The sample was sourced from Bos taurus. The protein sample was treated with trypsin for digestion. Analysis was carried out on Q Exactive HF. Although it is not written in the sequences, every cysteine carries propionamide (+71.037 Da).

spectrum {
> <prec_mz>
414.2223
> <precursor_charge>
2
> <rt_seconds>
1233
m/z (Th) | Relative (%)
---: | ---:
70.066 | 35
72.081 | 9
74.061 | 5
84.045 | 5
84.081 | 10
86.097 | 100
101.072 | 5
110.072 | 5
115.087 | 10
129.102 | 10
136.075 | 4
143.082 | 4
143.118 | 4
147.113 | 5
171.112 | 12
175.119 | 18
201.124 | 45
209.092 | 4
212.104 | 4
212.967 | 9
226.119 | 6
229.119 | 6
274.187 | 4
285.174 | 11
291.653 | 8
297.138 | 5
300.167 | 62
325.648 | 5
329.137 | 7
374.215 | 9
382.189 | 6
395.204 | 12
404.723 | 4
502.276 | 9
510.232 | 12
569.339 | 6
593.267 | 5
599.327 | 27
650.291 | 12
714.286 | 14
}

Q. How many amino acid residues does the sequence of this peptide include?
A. The peptide has 7 residues.

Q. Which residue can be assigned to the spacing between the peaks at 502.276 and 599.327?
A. The match is proline (P): gap 97.051, residue mass 97.053.

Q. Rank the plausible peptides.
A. DLPQAQR - 95%

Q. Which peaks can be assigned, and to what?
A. 70.066 [P immonium] | 84.045 [Q-NH3 immonium] | 86.097 [L/I immonium] | 101.072 [Q immonium] | 175.119 [y1] | 201.124 [a2] | 226.119 [int PQ] | 229.119 [b2] | 291.653 [y5-NH3++] | 300.167 [y5++] | 374.215 [y3] | 502.276 [y4] | 599.327 [y5]

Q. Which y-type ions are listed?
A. y1, y3, y4 and y5.

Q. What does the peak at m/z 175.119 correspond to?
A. The ion y1 gives the peak at m/z 175.119; it corresponds to the last residue (R), charge 1+.